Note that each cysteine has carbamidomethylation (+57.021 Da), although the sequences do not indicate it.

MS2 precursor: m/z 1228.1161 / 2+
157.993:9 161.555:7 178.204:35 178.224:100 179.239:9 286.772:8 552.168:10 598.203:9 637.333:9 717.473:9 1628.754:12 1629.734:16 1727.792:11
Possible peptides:
1. SLAK[GG]TIVADAM[Oxidation]QGPAAYSDLFR, 0.60
2. another sequence or form, 0.40
Neutral mass: 2454.218 Da
Interpreted peaks:
y5	637.333
y15	1628.754
y16	1727.792

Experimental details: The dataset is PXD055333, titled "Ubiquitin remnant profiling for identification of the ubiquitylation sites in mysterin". Sampled organism(s): Homo sapiens. Sample conditions: strain: HEK293T; material: cells; genotype: mysterin wild type overexpression; extract: K-ε-GG ubiquitin remnant peptide enrichment. Proteins were proteolysed with trypsin. Data were collected with HCD fragmentation on Orbitrap Fusion Lumos.